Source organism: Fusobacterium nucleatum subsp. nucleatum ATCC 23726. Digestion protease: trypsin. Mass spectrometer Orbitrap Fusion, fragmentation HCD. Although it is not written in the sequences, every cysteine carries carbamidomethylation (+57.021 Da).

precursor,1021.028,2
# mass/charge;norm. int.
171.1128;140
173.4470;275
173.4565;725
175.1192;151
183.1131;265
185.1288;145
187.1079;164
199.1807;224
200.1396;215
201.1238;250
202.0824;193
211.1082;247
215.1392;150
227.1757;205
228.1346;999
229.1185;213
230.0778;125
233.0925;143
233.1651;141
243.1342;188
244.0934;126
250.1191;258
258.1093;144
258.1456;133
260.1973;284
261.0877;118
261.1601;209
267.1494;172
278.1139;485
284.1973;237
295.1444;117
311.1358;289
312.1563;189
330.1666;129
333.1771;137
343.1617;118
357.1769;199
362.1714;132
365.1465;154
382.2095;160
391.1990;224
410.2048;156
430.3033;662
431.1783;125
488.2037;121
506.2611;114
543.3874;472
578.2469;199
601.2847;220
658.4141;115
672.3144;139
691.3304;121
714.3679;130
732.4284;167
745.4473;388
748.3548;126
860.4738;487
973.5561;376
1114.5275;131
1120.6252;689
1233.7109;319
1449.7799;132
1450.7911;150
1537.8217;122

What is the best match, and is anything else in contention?
* INYNSSEIFIDSDIGLLK (firm)

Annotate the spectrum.
228.1346 b2, 1120.6252 y10, 430.3033 y4, 860.4738 y8, 543.3874 y5, 745.4473 y7, 973.5561 y9, 1233.7109 y11, 260.1973 y2, 211.1082 b2-NH3, 284.1973 int. IGL, 391.1990 b3, 200.1396 a2, 312.1563 int. SEI-H2O, 365.1465 int. YNS, 1450.7911 y13 M+1, 1449.7799 y13, 330.1666 int. SEI, 431.1783 int. IDSD, 658.4141 y6

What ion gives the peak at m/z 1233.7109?
You are looking at y11 at m/z 1233.7109, which corresponds to the last 11 residues (IFIDSDIGLLK), charge 1+.

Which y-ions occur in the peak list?
y2, y4, y5, y6, y7, y8, y9, y10, y11 and y13.